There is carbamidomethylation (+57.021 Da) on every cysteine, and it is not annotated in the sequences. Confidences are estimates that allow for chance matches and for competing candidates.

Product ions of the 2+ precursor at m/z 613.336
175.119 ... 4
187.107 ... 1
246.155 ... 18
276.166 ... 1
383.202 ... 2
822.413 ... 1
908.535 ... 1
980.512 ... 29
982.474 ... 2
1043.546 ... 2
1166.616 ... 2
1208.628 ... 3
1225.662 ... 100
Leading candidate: (+26.02)-RAEQLLQDAR, 40%
Measured neutral mass: 1224.657 Da
Explained peaks:
175.119 ... 4 y1
187.107 ... 1 none
246.155 ... 18 y2
276.166 ... 1 none
383.202 ... 2 b3
822.413 ... 1 none
908.535 ... 1 none
980.512 ... 29 b8
982.474 ... 2 none
1043.546 ... 2 y9
1166.616 ... 2 none
1208.628 ... 3 none
1225.662 ... 100 precursor

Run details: The sample was prepared from Homo sapiens. Protease: trypsin. Spectra from Q Exactive.